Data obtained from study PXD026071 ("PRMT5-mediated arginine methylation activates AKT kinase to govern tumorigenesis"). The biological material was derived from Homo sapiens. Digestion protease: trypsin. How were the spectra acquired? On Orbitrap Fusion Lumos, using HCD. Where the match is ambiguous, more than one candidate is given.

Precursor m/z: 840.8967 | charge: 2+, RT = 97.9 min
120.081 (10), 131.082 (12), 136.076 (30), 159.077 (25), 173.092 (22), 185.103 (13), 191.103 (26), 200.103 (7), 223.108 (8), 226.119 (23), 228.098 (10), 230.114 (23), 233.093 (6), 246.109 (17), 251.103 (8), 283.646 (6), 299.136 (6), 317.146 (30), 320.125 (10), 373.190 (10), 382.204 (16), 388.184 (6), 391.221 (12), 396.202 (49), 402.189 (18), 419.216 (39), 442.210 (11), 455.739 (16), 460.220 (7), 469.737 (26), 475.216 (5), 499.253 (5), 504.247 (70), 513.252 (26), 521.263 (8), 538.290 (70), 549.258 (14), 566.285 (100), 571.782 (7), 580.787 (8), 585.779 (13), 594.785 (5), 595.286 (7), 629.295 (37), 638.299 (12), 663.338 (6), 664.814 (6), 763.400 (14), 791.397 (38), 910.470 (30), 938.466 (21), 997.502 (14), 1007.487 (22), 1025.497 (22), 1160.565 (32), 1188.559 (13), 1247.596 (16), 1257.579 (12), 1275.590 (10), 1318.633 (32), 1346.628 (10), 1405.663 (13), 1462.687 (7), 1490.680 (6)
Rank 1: [+27.9949]-RPHFPQFSYSASGTA (high)
Monoisotopic mass: 1679.7692 Da
Precursor mass error: +5.7 ppm
Intensity explained: 87%
Backbone bonds with an ion: 11 of 14
Protein's organism: Homo sapiens
Neutral mass: 1679.779 Da
Peak labels: 566.29 -> b4 | 538.29 -> a4 | 504.25 -> b8-18(2+) | 419.22 -> b3 | 791.40 -> b6 | 629.30 -> b10-18(2+) | 1160.57 -> a9 | 1318.63 -> a11 | 910.47 -> a7 | 317.15 -> y4-18 | 136.08 -> imm Y | 191.10 -> y2 | 513.25 -> b8(2+) | 469.74 -> b7(2+) | 159.08 -> SA internal | 230.11 -> y3-18 | 226.12 -> PQ internal | 1025.50 -> b8 | 1007.49 -> b8-18 | 173.09 -> y2-18 | 938.47 -> b7 | 402.19 -> b3-17 | 246.11 -> SAS internal | 1247.60 -> a10 | 997.50 -> a8 | 763.40 -> a6 | 549.26 -> b4-17 | 585.78 -> b9-18(2+) | 185.10 -> b1 | 1188.56 -> b9 | 131.08 -> SA-28 internal | 638.30 -> b10(2+) | 1257.58 -> b10-18 | 391.22 -> a3 | 1346.63 -> b11 | 373.19 -> FPQ internal | 1275.59 -> b10 | 120.08 -> imm F | 228.10 -> SAS-18 internal | 223.11 -> SY-28 internal | 251.10 -> SY internal | 460.22 -> PQFS internal | 1462.69 -> a13 | 595.29 -> b9(2+) 13C | 663.34 -> b5 | 388.18 -> y5-18 | 233.09 -> SY-18 internal | 664.81 -> b11-18(2+) | 1490.68 -> b13 | 475.22 -> y6-18 | 594.79 -> b9(2+)